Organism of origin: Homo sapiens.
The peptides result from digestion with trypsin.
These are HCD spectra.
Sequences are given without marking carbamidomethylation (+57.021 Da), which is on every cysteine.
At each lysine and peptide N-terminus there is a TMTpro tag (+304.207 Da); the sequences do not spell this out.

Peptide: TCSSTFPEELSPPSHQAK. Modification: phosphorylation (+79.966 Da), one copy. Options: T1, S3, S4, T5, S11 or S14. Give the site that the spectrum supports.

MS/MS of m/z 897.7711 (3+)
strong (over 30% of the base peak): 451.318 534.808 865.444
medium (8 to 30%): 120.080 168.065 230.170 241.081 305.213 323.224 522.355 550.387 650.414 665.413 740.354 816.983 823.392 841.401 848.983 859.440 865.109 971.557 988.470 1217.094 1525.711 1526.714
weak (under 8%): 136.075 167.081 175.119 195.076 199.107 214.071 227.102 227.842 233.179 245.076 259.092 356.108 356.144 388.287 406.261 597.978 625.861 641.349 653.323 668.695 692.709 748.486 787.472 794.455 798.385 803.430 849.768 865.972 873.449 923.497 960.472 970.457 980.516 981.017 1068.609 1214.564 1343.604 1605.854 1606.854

There is a fit between y7 2+ at 534.808, y6 at 971.557 and y7 at 1068.609 and S11, and none between y7 2+ at 534.808, y6 at 971.557 and y7 at 1068.609 and S14. It is S11, and not T5, that fits b5 at 841.401, b6 at 988.470 and b9 at 1343.604. The evidence from b4 at 740.354, b5 at 841.401 and b6 at 988.470 fits S11 and not S4. TCSSTFPEELS(+79.97)PPSHQAK, with S11 as the site.

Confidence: very strong, 99%
Assigned peaks: y1 = 451.318; y2 = 522.355; y3 = 650.414; y4 = 787.472; y6 = 971.557; y7 = 1068.609; y7 2+ = 534.808; b1 = 406.261; b3 = 653.323; b4 = 740.354; b5 = 841.401; b6 = 988.470; b8 = 1214.564; b9 = 1343.604; y9-H3PO4 2+ = 625.861; y12-H3PO4 = 1605.854; y12-H3PO4 2+ = 803.430; b5-H2O = 823.392; b6-H2O = 970.457; b11-H3PO4 = 1525.711; a6 = 960.472; p-H3PO4 3+ = 865.109; int PE-CO = 199.107; int PE = 227.102; int EE-H2O = 241.081; int EE = 259.092; int PEE = 356.144; imm. F = 120.080; cleaved tag = 305.213; b11-H3PO4 isotope = 1526.714; y12-H3PO4 isotope = 1606.854